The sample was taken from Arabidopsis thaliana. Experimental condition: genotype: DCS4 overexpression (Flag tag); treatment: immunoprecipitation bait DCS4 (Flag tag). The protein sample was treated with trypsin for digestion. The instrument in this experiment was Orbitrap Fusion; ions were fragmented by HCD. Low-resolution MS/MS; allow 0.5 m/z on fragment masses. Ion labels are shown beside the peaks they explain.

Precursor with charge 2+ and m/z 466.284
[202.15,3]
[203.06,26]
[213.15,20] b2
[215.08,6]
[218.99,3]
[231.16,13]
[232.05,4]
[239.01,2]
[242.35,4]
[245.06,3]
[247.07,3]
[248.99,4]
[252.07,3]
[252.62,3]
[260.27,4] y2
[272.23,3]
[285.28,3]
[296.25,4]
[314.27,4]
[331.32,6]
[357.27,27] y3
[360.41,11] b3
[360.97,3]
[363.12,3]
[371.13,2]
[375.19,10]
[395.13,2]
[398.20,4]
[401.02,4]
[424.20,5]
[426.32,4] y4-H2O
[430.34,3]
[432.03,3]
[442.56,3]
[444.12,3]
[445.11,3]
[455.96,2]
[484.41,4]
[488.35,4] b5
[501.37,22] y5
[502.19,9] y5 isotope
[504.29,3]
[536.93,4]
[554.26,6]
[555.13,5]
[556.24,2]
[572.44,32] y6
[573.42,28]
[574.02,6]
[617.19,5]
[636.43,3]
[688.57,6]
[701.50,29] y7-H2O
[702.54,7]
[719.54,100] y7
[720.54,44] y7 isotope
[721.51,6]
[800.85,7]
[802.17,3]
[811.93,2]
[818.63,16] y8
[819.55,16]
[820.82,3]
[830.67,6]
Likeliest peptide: IVFAGSPIK
Certainty: 0.99
PTMs: none
Theoretical neutral mass: 930.5539 Da
Share of listed intensity explained: 54%
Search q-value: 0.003
Neutral mass: 930.553 Da
Termini: one end was not made by the enzyme